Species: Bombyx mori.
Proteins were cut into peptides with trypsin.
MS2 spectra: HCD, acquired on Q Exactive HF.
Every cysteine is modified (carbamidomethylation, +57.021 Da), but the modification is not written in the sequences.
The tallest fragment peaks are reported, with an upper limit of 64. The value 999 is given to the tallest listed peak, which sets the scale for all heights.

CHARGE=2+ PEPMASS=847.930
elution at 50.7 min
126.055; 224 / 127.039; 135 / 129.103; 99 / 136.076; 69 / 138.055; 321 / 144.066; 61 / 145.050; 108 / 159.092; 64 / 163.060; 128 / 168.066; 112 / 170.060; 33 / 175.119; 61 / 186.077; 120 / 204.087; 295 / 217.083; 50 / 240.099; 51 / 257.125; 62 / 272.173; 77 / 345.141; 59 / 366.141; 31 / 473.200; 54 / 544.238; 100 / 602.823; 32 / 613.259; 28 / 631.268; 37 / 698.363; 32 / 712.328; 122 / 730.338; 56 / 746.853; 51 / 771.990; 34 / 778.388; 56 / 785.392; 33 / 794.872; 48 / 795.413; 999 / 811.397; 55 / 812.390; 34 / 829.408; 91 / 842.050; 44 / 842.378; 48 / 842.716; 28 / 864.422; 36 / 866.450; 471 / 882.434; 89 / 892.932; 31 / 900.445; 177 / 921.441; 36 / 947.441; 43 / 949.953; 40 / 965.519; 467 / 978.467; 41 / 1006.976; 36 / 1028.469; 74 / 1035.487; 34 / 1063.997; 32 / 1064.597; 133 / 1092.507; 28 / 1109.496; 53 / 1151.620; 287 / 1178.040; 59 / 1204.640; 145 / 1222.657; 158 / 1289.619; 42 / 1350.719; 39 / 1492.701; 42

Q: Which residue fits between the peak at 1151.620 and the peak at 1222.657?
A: The separation is 71.037, consistent with alanine (A) at residue mass 71.037.

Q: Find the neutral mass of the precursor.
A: 1693.845 Da [(m/z − 1.00728) × 2].

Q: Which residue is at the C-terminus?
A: Arginine (R)

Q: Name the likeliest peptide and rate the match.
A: SEQQASVVAPPNSQPR
Certainty: confident

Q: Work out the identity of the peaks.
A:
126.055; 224 ? / 127.039; 135 ? / 129.103; 99 ? / 136.076; 69 ? / 138.055; 321 ? / 144.066; 61 ? / 145.050; 108 ? / 159.092; 64 ? / 163.060; 128 ? / 168.066; 112 ? / 170.060; 33 ? / 175.119; 61 y1 / 186.077; 120 ? / 204.087; 295 ? / 217.083; 50 b2 / 240.099; 51 ? / 257.125; 62 internal-QQ / 272.173; 77 y2 / 345.141; 59 b3 / 366.141; 31 ? / 473.200; 54 b4 / 544.238; 100 b5 / 602.823; 32 y12-H2O++ / 613.259; 28 b6-H2O / 631.268; 37 b6 / 698.363; 32 y6 / 712.328; 122 b7-H2O / 730.338; 56 b7 / 746.853; 51 ? / 771.990; 34 ? / 778.388; 56 y7-NH3 / 785.392; 33 ? / 794.872; 48 ? / 795.413; 999 y7 / 811.397; 55 b8-H2O / 812.390; 34 ? / 829.408; 91 b8 / 842.050; 44 ? / 842.378; 48 ? / 842.716; 28 ? / 864.422; 36 ? / 866.450; 471 y8 / 882.434; 89 b9-H2O / 892.932; 31 ? / 900.445; 177 b9 / 921.441; 36 ? / 947.441; 43 ? / 949.953; 40 ? / 965.519; 467 y9 / 978.467; 41 ? / 1006.976; 36 ? / 1028.469; 74 ? / 1035.487; 34 ? / 1063.997; 32 ? / 1064.597; 133 y10 / 1092.507; 28 ? / 1109.496; 53 ? / 1151.620; 287 y11 / 1178.040; 59 ? / 1204.640; 145 y12-H2O / 1222.657; 158 y12 / 1289.619; 42 ? / 1350.719; 39 y13 / 1492.701; 42 ?